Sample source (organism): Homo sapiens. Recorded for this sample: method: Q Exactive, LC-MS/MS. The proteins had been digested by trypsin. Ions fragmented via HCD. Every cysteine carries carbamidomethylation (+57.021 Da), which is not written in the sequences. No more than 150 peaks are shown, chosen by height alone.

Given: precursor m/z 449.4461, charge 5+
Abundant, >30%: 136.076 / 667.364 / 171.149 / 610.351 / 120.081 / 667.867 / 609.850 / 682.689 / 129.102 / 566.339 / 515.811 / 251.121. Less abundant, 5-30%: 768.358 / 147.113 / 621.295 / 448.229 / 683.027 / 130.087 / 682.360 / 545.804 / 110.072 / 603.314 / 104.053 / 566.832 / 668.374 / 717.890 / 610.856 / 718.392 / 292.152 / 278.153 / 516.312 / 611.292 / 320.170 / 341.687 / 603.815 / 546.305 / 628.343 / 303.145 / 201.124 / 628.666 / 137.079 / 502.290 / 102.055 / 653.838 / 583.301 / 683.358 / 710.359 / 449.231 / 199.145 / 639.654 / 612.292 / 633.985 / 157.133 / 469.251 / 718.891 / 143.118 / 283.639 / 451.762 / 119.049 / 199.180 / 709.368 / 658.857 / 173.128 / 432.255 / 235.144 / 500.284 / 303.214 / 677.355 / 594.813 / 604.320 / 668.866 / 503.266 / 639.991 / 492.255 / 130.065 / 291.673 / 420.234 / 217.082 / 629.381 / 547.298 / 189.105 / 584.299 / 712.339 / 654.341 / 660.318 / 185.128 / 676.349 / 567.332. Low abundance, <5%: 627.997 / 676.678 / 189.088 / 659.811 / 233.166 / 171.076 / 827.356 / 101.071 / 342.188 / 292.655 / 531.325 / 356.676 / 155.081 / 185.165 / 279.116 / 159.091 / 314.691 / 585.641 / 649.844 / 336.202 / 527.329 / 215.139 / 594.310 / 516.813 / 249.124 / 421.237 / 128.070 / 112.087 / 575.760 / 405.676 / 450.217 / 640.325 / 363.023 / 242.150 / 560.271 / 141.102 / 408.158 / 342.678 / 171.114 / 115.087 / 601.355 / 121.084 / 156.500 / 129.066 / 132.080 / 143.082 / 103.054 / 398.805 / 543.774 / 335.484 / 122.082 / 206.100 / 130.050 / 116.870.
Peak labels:
imm. Q 101.071
imm. E 102.055
imm. R-NH3 112.087
imm. F 120.081
imm. F iso1 121.084
y1-H2O 129.102
y1-NH3 130.087
imm. Y 136.076
imm. Y iso1 137.079
y1 147.113
internal ST-H2O 171.076
a2 171.149
internal ST 189.088
b2 199.145
internal TD 217.082
internal TF 249.124
y2 303.214
y5 2+ 314.691
internal YR 320.170
y3 432.255
internal YRQ 448.229
internal YRQ iso1 449.231
internal STFR 492.255
y8 2+ 515.811
y8 2+ iso1 516.312
y8 2+ iso2 516.813
y4 531.325
internal VYRQ 547.298
y9 2+ 566.339
y10 2+ 609.850
y10 2+ iso1 610.351
y10 2+ iso2 610.856
internal YRQY 611.292
internal YRQY iso1 612.292
y15 3+ 627.997
y11-NH3 2+ 658.857
y11 2+ 667.364
y11 2+ iso1 667.867
y11 2+ iso2 668.374
y16 3+ 682.360
y16 3+ iso1 682.689
y16 3+ iso2 683.027
y16 3+ iso3 683.358
y12-NH3 2+ 709.368
y12 2+ 717.890
y12 2+ iso1 718.392
y12 2+ iso2 718.891
What it could be: {"VVYRQYTDSTFRVPVERK": "99%"}
Error: +3.7 ppm | Matched intensity: 59% | Organism: Homo sapiens | Neutral mass: 2242.194 Da | Order taken from the database: R4-Y6, F11-V13